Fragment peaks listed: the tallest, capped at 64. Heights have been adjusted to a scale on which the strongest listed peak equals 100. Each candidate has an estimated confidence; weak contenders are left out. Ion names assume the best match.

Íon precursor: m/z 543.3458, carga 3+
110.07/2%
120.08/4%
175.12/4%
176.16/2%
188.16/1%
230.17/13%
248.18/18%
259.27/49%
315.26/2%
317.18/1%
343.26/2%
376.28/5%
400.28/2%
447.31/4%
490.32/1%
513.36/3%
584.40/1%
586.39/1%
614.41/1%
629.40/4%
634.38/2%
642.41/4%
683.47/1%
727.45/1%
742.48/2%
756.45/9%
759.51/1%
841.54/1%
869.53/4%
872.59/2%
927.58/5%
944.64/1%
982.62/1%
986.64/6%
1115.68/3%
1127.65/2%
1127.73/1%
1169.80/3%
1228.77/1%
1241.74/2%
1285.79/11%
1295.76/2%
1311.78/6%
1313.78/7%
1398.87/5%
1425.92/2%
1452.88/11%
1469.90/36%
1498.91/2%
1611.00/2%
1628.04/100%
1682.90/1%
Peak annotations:
y1 175.12
cleaved tag 230.17
a1 315.26
b1 343.26
b2 400.28
b3 513.36
a4 614.41
y3-NH3 629.40
b4 642.41
y4-NH3 742.48
b5 756.45
y4 759.51
a6 841.54
b6 869.53
y5 872.59
b7 982.62
y6 986.64
y7 1115.68
y8 1228.77
y9 1285.79
precursor 1628.04
Matches:
- (tmt)-LGIENLLNK(tmt)R | almost certain, 99%
PTMs: a TMT 6/10/11-plex tag on the N-terminus and a TMT 6/10/11-plex tag on K9; Calculated mass: 1627.0187 Da; Explained intensity: 49%; Cleavages seen: 8 of 9; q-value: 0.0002; From protein: ABC transporter ATP-binding protein YxdL (yxdL, P42423); Protein positions: 131-140

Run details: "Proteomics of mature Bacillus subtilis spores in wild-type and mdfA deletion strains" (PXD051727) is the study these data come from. The sample was sourced from Bacillus subtilis PY79. Experimental condition: strain: PY79; material: mature spores; extract: high pH reversed-phase peptide fraction; fraction: 8. For digestion, trypsin was used. The peptides were measured on Orbitrap Fusion.